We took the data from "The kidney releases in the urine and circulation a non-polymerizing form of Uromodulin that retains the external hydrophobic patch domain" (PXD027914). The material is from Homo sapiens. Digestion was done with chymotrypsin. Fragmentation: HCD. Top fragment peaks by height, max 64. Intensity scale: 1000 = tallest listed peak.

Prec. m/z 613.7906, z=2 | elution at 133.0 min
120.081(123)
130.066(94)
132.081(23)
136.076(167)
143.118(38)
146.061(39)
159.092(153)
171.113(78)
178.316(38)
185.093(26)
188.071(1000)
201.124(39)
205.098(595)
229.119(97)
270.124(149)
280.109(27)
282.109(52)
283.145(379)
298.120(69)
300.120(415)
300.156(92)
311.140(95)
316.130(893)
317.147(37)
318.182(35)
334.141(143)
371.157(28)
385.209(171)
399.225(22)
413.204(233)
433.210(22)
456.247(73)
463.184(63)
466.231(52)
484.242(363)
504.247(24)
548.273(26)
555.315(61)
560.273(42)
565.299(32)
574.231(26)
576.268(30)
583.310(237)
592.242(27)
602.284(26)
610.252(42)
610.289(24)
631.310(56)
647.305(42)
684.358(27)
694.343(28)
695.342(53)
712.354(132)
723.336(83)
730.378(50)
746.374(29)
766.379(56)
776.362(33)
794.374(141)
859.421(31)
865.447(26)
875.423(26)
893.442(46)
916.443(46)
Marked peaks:
205.10 y1
334.14 y2
433.21 y3
504.25 y4
916.44 y8
311.14 b2
610.25 b5
723.34 b6
794.37 b7
893.44 b8
316.13 y2-18
592.24 b5-18
776.36 b7-18
283.15 a2
695.34 a6
766.38 a7
865.45 a8
143.12 AV-28 internal
171.11 AV internal
185.09 PS internal
201.12 DI-28 internal
229.12 DI internal
282.11 PSD-18 internal
300.12 PSD internal
300.16 DIA internal
399.23 DIAV internal
413.20 PSDI internal
463.18 YPSD internal
484.24 PSDIA internal
583.31 PSDIAV internal
120.08 immonium F
136.08 immonium Y
159.09 immonium W
Suggested sequence: FYPSDIAVEW
Match probability: 99%
Precursor mass error: +0.9 ppm; Explained intensity: 66%; Bonds covered: 6 of 9; Neutral mass: 1225.567 Da; Peptide ends: one end was not made by the enzyme; Residues the ladder does not order: F1-Y2, P3-D5